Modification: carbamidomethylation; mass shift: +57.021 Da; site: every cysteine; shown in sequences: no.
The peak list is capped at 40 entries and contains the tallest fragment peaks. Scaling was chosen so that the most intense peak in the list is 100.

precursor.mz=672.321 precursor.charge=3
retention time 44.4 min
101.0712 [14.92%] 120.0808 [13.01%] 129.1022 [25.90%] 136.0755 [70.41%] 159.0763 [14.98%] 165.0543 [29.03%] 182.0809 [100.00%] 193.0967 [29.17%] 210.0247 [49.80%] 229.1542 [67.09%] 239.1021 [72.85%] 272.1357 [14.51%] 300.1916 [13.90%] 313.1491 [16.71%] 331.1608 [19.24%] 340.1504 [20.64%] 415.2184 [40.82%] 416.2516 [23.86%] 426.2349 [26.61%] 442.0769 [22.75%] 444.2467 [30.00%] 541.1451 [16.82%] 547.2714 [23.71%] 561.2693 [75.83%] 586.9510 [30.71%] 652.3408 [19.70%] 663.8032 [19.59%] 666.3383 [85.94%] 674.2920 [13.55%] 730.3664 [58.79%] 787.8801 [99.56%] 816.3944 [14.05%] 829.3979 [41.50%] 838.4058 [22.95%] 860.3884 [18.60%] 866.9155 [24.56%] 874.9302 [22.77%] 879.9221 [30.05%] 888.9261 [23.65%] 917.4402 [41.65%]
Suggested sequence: RDKERDASYPLQDTTGY - 0.99
Chemical formula: C85H131N25O32
Calculated mass: 2013.9392 Da
From protein: IQ motif and SEC7 domain-containing protein 2 (IQSEC2, Q5JU85)
Position in protein: 131-147
Organism: Homo sapiens
Assigned peaks: 101.0712 [Imm-Q], 136.0755 [Imm-Y], 159.0763 [int. AS], 182.0809 [y_1], 239.1021 [y_2], 272.1357 [b_2], 340.1504 [y_3], 561.2693 [b_9^2+], 666.3383 [b_11^2+], 730.3664 [b_12^2+], 787.8801 [b_13^2+], 829.3979 [b_14-H2O^2+], 838.4058 [b_14^2+], 879.9221 [b_15-H2O^2+], 888.9261 [b_15^2+], 917.4402 [b_16^2+]

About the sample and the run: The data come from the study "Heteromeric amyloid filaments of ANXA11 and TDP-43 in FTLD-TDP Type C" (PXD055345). Taxonomy: Homo sapiens. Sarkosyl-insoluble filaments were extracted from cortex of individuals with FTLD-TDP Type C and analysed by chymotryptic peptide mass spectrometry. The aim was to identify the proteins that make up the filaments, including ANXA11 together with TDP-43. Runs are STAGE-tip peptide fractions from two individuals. Sample details: material: prefrontal cortex, sarkosyl-insoluble filament extract; clinical group: FTLD-TDP type C; extract: sarkosyl-insoluble, chymotrypsin digest; fraction: 1. The digest was prepared with chymotrypsin. For these measurements the instrument was Q Exactive Plus and fragmentation was done by HCD.